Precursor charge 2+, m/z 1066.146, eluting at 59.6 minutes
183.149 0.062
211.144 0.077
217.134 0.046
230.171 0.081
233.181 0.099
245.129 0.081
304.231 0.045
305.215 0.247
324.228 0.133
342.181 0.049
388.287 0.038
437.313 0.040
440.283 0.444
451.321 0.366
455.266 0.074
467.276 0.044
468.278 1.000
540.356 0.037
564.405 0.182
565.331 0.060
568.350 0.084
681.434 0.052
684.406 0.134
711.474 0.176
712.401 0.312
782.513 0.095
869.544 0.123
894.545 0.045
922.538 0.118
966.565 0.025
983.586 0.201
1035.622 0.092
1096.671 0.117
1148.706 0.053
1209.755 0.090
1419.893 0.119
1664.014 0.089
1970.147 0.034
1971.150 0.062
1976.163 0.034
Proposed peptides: {"(+304.21)-YPFPILINSAFLK(+304.21)": 0.99}
Explained intensity: 91% | Cleavages seen: 11 of 12 | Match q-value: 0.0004 | Source protein: Integrator complex subunit 7 (INTS7, Q9NVH2) | Position in protein: 55-67 | Protein's organism: Homo sapiens | Precursor neutral mass: 2130.277 Da
Explained peaks:
- int. PI-CO, 183.15
- int. PI, 211.14
- int. PF-CO, 217.13
- int. PF, 245.13
- tag ion, 305.22
- int. PIL, 324.23
- int. PFP, 342.18
- int. PILI, 437.31
- a1, 440.28
- y1, 451.32
- int. PFPI, 455.27
- b1, 468.28
- y2, 564.41
- b2, 565.33
- int. PFPIL, 568.35
- int. PFPILI, 681.43
- a3, 684.41
- y3, 711.47
- b3, 712.40
- y4, 782.51
- y5, 869.54
- a5, 894.55
- b5, 922.54
- y6-NH3, 966.57
- y6, 983.59
- b6, 1035.62
- y7, 1096.67
- b7, 1148.71
- y8, 1209.76
- y10, 1419.89
- y12, 1664.01

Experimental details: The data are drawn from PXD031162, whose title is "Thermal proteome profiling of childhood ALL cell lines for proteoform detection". Origin (species): Homo sapiens. Sample details: material: cells; health: childhood B cell precursor acute lymphoblastic leukemia; extract: soluble protein after heat treatment; fraction: 56. The digest was prepared with trypsin. Tandem mass spectra were obtained on Q Exactive HF by means of HCD fragmentation.